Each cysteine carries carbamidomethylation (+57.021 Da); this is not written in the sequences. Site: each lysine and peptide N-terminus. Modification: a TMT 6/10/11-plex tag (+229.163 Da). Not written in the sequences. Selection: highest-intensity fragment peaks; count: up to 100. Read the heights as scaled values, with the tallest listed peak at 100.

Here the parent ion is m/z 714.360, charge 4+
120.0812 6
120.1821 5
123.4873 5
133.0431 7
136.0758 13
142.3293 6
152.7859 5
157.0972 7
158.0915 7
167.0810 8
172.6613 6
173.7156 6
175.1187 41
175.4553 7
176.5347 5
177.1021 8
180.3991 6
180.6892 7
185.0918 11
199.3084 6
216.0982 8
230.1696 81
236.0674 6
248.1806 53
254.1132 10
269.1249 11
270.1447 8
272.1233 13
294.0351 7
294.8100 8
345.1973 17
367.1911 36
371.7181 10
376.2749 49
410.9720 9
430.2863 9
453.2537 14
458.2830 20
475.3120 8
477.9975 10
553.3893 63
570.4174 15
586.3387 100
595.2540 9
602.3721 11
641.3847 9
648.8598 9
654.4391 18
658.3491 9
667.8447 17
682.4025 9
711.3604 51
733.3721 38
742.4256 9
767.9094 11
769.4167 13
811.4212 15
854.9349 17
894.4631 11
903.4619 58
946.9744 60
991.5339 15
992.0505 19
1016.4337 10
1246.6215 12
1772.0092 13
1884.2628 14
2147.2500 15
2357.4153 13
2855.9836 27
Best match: DIQM[Oxidation]TQSPSSLSASVGDRVTITCR - 0.99
Modifications: oxidation on M4; Elemental formula: C113[13C]4H201N34[15N]O43S2; Calculated mass: 2853.4163 Da; Bonds covered: 13 of 23; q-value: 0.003
Interpreted peaks: imm C(cam) (133.0431) | y1-NH3 (158.0915) | y1 (175.1187) | cleaved tag (230.1696) | int(SPS-H2O) (254.1132) | int(SPS) (272.1233) | b1 (345.1973) | a2 (430.2863) | y7++ (453.2537) | b2 (458.2830) | b3 (586.3387) | y12++ (667.8447) | y13++ (711.3604) | b4 (733.3721) | y14++ (767.9094) | y15++ (811.4212) | y16++ (854.9349) | y17-H2O++ (894.4631) | y17++ (903.4619) | y18++ (946.9744) | y11-NH3 (1246.6215)

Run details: The sample was sourced from Homo sapiens. The sample: material: lung tissue; clinical group: never-smoker lung adenocarcinoma without EGFR or ALK alteration; extract: tryptic peptides, high-pH reversed-phase fraction, global proteome; fraction: 12. For digestion, trypsin was used. The measurements used Q Exactive as the mass spectrometer and HCD for fragmentation.